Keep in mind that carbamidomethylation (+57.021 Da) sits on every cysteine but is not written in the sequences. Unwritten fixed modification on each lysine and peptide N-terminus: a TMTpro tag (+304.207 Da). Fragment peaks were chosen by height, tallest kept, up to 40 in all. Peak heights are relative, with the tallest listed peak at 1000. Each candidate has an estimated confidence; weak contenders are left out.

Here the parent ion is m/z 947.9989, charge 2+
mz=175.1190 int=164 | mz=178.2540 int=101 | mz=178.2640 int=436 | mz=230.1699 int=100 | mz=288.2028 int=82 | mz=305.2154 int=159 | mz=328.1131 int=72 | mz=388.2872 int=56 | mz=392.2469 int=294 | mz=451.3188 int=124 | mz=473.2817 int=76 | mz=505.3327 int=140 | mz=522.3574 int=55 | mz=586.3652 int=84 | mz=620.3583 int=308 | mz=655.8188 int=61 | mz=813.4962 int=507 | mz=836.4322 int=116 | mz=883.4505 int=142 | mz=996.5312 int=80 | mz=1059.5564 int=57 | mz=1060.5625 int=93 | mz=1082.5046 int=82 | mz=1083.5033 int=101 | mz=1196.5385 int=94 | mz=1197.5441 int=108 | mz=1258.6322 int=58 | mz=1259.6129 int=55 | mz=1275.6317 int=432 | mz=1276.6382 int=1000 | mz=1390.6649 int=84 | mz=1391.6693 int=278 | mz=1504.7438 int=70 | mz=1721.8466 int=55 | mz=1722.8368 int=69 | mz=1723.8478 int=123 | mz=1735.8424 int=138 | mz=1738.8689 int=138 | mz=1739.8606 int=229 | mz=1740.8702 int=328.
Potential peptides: {"SLN(deam)SEMDNILANLR": "99%"}
Calculated monoisotopic mass: 1893.9791 Da
Cleavages seen: 10 of 13
Species: Mus musculus
Stretches of unproven order: S4-E5, M6-D7, A11-N12
Peaks accounted for: y(1) (175.1190), y(2) (288.2028), whole tag (305.2154), b(1) (392.2469), y(4) (473.2817), b(2) (505.3327), y(5) (586.3652), b(3) (620.3583), y(7) (813.4962), b(5) (836.4322), y(9) (1059.5564), b(7) (1082.5046), b(7) isotope (1083.5033), b(8) (1196.5385), b(8) isotope (1197.5441), y(11) (1275.6317), y(12) (1390.6649)

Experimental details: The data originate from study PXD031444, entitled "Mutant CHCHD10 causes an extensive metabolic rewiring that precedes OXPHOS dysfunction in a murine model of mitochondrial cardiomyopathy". The biological material was derived from Mus musculus. Sample details: material: heart. Digestion enzyme: trypsin. MS/MS on Orbitrap Fusion Lumos, fragmentation by HCD.